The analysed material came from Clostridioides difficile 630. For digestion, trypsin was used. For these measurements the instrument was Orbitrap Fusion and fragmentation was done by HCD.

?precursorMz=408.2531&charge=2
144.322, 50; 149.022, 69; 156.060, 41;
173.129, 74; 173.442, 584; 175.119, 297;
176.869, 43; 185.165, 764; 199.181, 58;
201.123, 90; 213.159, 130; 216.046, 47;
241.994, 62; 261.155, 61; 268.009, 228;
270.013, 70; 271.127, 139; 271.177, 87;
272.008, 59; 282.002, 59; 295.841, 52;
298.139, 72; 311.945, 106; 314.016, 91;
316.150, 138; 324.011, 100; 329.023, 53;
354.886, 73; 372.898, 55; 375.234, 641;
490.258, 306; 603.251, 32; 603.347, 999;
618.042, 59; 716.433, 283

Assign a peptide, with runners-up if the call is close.
* VLLDSIR: near certain, 99%

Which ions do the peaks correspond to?
  175.119 y_1
  375.234 y_3
  490.258 y_4
  603.347 y_5
  716.433 y_6
  213.159 b_2
  271.177 y_2-17
  185.165 a_2
  173.129 SI-28 internal
  201.123 SI internal
  298.139 LDS-18 internal
  316.150 LDS internal

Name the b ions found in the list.
b2.

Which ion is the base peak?
The peak at m/z 603.347 is assigned to y_5, which represents the last 5 residues (LDSIR), charge 1+.

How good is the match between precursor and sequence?
The calculated m/z comes out at 408.2529, for an error of +0.5 ppm.